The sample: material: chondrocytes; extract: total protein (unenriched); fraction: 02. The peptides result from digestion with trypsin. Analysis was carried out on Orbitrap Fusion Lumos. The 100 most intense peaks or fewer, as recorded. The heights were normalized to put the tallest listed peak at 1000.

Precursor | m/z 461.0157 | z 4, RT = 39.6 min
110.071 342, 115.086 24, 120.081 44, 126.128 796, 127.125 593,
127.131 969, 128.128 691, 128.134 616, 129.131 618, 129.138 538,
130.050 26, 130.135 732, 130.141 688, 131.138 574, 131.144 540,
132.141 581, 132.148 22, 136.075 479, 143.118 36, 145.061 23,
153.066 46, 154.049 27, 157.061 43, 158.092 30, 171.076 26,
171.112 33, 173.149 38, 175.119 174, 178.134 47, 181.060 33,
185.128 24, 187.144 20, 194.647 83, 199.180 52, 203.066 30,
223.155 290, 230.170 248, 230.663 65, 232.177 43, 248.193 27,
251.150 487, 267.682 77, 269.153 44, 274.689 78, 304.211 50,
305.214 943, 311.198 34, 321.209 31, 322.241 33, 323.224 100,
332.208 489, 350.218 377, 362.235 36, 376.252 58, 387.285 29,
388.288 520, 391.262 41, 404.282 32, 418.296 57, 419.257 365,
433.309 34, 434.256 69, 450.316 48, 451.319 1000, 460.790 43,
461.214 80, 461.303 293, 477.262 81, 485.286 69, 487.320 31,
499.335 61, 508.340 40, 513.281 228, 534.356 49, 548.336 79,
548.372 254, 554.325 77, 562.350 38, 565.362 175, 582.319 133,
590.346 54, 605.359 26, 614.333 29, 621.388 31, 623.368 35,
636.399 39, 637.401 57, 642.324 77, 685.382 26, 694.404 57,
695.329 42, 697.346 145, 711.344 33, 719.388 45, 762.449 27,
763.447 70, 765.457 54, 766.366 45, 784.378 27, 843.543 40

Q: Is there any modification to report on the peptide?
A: Yes, list a TMTpro tag on K8 and a TMTpro tag on K10.

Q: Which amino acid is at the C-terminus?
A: The residue is lysine (K).

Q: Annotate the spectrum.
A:
- y1, 451.319
- y2, 565.362
- y3^2+, 499.335
- b2, 251.150
- b3, 350.218
- b4, 513.281
- b5, 642.324
- y1-H2O, 433.309
- y2-NH3, 548.336
- b3-H2O, 332.208
- b6-H2O, 711.344
- a2, 223.155
- a4, 485.286
- a5, 614.333
- internal SD, 203.066
- imm. H, 110.071
- imm. Y, 136.075
- cleaved tag, 305.214
- tag reporter, 126.128
- tag reporter, 127.125
- tag reporter, 127.131
- tag reporter, 128.128
- tag reporter, 128.134
- tag reporter, 129.131
- tag reporter, 129.138
- tag reporter, 130.135
- tag reporter, 130.141
- tag reporter, 131.138
- tag reporter, 131.144
- tag reporter, 132.141
- tag reporter, 132.148

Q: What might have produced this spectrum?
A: HLVYESDK(+304.21)NK(+304.21), 0.99

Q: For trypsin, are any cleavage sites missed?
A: Cleavage did not occur after K8; the total is 1.